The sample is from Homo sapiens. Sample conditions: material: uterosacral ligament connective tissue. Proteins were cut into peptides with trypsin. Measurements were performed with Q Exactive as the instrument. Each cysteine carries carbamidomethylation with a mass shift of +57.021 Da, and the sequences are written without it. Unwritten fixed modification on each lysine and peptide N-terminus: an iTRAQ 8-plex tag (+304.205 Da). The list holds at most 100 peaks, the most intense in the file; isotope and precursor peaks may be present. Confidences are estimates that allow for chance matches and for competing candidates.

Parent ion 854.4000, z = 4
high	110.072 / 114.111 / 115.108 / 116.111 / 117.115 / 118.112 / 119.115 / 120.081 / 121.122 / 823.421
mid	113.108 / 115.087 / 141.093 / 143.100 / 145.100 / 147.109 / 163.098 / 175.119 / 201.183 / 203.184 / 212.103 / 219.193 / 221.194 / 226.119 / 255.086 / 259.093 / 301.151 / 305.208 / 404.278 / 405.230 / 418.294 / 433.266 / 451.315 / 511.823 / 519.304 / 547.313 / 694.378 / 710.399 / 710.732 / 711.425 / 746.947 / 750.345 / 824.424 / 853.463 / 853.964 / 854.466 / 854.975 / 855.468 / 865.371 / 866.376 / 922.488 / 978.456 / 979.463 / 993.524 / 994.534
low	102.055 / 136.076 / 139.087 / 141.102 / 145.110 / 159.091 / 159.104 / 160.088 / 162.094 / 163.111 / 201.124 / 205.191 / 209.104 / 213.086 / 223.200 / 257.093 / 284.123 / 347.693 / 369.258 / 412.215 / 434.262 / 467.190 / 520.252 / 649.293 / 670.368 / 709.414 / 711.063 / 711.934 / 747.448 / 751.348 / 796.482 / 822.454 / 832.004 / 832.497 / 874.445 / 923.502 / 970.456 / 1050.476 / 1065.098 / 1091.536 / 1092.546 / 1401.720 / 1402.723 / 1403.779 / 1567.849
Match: QNFEVAFSSAETHADCPQLLDTEDMVR 99%
Formula: C138[13C]7H224N39[15N]O51S2; Error: -3.0 ppm; Bond coverage: 14 of 26; Order taken from the database: F7-Q18, M25-V26
Ion assignments: reporter ion at 115.108; immonium H at 110.072; reporter ion at 116.111; reporter ion at 119.115; reporter ion at 118.112; reporter ion at 114.111; reporter ion at 117.115; reporter ion at 121.122; b4 at 823.421; reporter ion at 113.108; y7 at 865.371; y6 at 750.345; y1 at 175.119; y8 at 978.456; b2 at 547.313; b1 at 433.266; b6 at 993.524; b5 at 922.488; y3 at 405.230; b4 isotope at 824.424; y8 isotope at 979.463; y7 isotope at 866.376; b3 at 694.378; b6 isotope at 994.534; y4 at 520.252; y9 at 1091.536; immonium E at 102.055; y6 isotope at 751.348; y5 at 649.293; y9 isotope at 1092.546